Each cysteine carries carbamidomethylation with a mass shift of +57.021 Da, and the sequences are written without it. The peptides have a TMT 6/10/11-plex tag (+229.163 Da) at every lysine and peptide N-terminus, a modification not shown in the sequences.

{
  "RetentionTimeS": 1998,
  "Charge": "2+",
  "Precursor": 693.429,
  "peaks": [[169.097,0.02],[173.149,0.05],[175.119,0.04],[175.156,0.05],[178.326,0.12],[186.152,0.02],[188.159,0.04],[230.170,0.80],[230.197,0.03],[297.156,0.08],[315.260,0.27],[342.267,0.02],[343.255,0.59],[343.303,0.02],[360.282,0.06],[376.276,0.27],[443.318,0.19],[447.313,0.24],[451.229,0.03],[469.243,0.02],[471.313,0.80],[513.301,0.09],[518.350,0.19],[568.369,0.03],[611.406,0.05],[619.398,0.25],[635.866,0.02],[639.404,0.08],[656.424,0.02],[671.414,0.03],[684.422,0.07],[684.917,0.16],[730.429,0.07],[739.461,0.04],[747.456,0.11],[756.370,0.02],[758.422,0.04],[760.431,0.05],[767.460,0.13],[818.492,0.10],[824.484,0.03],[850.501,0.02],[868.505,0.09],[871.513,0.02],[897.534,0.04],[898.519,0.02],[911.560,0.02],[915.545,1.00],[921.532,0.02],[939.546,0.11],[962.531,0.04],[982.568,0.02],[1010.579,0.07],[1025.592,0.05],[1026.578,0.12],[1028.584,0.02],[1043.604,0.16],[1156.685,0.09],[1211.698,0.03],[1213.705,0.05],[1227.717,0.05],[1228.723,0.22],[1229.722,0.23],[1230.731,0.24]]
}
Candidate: LQPAQTAAK (confidence 99%)
Mods: only the fixed ones; Chemical formula: C56[13C]8H110N14[15N]2O17; Calculated monoisotopic mass: 1384.8444 Da; Matched intensity: 79%; Cleavages seen: 8 of 8
Explained peaks: 169.10 -> internal-PA | 230.17 -> whole tag | 297.16 -> internal-QPA | 315.26 -> a1 | 343.26 -> b1 | 376.28 -> y1 | 443.32 -> a2 | 447.31 -> y2 | 469.24 -> internal-PAQTA | 471.31 -> b2 | 513.30 -> y8-H2O^2 | 518.35 -> y3 | 568.37 -> b3 | 611.41 -> a4 | 619.40 -> y4 | 639.40 -> b4 | 684.42 -> precursor-H2O^2 | 684.92 -> precursor-NH3^2 | 730.43 -> y5-NH3 | 739.46 -> a5 | 747.46 -> y5 | 767.46 -> b5 | 818.49 -> y6 | 850.50 -> b6-H2O | 868.51 -> b6 | 897.53 -> y7-H2O | 898.52 -> y7-NH3 | 915.55 -> y7 | 921.53 -> b7-H2O | 939.55 -> b7 | 1010.58 -> b8 | 1025.59 -> y8-H2O | 1026.58 -> y8-NH3 | 1043.60 -> y8

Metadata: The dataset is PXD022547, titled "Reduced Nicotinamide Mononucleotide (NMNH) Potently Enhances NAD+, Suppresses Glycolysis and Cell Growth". Sample organism: Homo sapiens. Recorded for this sample: material: cultured cells. Cleaved with trypsin. Acquired on Orbitrap Fusion Lumos with HCD.